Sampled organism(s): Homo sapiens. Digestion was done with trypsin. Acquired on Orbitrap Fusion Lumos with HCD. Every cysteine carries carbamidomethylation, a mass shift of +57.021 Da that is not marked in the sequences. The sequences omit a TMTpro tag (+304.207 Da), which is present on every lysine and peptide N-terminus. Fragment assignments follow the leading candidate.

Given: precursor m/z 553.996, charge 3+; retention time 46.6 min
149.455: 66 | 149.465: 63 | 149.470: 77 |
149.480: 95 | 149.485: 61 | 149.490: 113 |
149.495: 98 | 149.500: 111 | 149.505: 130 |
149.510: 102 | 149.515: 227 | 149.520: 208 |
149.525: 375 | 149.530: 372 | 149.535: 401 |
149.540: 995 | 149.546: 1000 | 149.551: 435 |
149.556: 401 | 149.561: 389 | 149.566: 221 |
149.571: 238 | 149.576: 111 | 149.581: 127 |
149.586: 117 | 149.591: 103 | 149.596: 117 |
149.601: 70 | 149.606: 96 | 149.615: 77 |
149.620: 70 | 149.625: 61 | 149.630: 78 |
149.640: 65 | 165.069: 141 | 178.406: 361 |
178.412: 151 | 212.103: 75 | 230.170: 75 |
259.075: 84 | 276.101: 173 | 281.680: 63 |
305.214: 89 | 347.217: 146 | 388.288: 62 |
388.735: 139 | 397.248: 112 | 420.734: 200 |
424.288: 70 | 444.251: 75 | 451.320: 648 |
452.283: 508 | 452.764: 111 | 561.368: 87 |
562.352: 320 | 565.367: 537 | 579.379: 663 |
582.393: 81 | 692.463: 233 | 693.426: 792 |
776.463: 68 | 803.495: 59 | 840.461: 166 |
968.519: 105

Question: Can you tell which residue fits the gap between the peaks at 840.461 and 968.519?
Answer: The step is 128.058; glutamine (Q) has residue mass 128.059 and matches it.

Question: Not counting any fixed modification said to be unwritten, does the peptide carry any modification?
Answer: Yes, specifically oxidation on M4.

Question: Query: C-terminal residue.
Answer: Lysine (K).

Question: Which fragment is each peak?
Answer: 281.680 (y2-NH3^2) | 305.214 (intact tag) | 424.288 (a1) | 451.320 (y1) | 452.283 (b1) | 561.368 (y2-H2O) | 562.352 (y2-NH3) | 565.367 (b2) | 579.379 (y2) | 692.463 (y3) | 693.426 (b3) | 776.463 (b4-CH4SO) | 803.495 (y4-NH3) | 840.461 (b4) | 968.519 (b5)

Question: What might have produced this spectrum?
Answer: FLQM(ox)QLQK
Probability: 0.99

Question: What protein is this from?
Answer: Kelch-like ECH-associated protein 1 (KEAP1, Q14145), residues 280 to 287.

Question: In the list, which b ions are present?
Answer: b1, b2, b3, b4 and b5.

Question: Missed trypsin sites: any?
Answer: It has none.

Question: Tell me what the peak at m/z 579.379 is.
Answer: At m/z 579.379 the ion is y2, which denotes the last 2 residues (QK), charge 1+.